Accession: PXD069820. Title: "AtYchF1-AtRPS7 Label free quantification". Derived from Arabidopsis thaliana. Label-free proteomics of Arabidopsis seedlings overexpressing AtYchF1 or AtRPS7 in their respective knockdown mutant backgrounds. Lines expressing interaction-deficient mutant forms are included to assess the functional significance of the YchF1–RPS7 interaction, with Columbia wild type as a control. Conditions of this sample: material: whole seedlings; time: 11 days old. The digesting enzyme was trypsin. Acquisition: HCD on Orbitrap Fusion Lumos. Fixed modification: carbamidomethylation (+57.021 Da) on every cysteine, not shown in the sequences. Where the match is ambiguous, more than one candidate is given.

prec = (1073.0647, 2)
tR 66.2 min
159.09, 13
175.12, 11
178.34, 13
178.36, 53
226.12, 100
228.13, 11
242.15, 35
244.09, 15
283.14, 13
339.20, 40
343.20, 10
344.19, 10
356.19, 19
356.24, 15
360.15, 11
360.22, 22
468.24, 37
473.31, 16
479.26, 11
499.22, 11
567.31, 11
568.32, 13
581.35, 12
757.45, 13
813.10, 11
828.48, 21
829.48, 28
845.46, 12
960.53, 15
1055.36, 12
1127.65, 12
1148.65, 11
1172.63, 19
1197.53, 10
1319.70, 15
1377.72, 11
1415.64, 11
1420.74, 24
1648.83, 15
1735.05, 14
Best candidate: GTPQIEVTFEVDAN(deam)GILNVK
Confidence: likely
Annotated peaks:
| m/z | ion |
|---|---|
| 228.13 | a3 |
| 244.09 | internal-AN(deam)G |
| 339.20 | internal-PQI |
| 343.20 | y3-NH3 |
| 360.22 | y3 |
| 468.24 | internal-PQIE |
| 473.31 | y4 |
| 479.26 | b5-H2O |
| 567.31 | internal-PQIEV |
| 829.48 | y8 |
| 1172.63 | y11 |
| 1319.70 | y12 |
| 1420.74 | y13 |
| 1648.83 | y15 |